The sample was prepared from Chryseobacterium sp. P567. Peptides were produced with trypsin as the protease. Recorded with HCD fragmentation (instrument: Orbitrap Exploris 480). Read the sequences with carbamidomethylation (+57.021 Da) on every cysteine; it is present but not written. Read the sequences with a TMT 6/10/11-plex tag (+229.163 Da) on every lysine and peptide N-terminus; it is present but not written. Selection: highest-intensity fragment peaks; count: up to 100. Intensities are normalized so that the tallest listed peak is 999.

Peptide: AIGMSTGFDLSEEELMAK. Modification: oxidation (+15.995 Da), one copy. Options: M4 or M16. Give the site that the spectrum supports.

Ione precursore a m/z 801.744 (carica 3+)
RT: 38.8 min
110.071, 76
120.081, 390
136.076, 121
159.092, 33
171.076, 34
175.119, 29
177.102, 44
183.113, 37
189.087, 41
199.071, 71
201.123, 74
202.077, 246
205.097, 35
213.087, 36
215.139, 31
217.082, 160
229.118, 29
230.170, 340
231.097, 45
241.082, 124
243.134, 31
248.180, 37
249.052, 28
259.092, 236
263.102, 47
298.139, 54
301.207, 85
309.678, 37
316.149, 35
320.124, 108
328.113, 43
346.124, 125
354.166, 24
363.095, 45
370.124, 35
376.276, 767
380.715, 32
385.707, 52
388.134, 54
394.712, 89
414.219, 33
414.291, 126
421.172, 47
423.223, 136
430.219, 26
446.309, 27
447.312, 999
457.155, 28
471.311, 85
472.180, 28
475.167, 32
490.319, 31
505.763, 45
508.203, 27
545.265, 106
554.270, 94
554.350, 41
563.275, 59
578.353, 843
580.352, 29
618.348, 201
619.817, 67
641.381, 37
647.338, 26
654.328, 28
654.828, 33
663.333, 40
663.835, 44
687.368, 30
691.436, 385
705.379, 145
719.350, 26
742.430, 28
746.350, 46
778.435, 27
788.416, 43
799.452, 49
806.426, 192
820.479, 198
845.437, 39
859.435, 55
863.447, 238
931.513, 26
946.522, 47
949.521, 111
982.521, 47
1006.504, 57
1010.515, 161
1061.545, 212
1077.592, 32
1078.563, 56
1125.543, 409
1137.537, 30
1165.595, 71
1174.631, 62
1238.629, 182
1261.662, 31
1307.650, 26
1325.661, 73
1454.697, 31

The modification must be on M4, not on M16, to fit y3 at 578.353, y4 at 691.436 and b9 at 1125.543. The peptide is AIGM[+15.9949]STGFDLSEEELMAK; the site is M4.

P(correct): 0.99
Fragment annotation: imm. F = 120.081, internal ST-H2O = 171.076, internal GF-CO = 177.102, internal LS-H2O = 183.113, internal ST = 189.087, internal SE-H2O = 199.071, internal LS = 201.123, internal GF = 205.097, internal EL-CO = 215.139, internal SE = 217.082, internal DL = 229.118, cleaved tag = 230.170, internal EE-CO = 231.097, internal EE-H2O = 241.082, internal EL = 243.134, internal EE = 259.092, internal FD = 263.102, internal DLS-H2O = 298.139, b1 = 301.207, internal DLS = 316.149, internal GFD = 320.124, internal SEE-H2O = 328.113, internal SEE = 346.124, internal EEE-H2O = 370.124, y1 = 376.276, internal EEE = 388.134, b2 = 414.291, internal TGFD = 421.172, y2 = 447.312, b3 = 471.311, internal SEEE = 475.167, b4-CH4SO = 554.350, y3 = 578.353, b4 = 618.348, b5-CH4SO = 641.381, b5-H2O = 687.368, y4 = 691.436, b5 = 705.379, b6-CH4SO = 742.430, a6 = 778.435, b6-H2O = 788.416, b7-CH4SO = 799.452, b6 = 806.426, y5 = 820.479, b7-H2O = 845.437, b7 = 863.447, y6-H2O = 931.513, b8-CH4SO = 946.522, y6 = 949.521, a8 = 982.521, b8 = 1010.515, y7-NH3 = 1061.545, y7 = 1078.563, b9 = 1125.543, y8 = 1165.595, b10-CH4SO = 1174.631, b10 = 1238.629, y9-NH3 = 1261.662, b11-H2O = 1307.650, b11 = 1325.661, b12 = 1454.697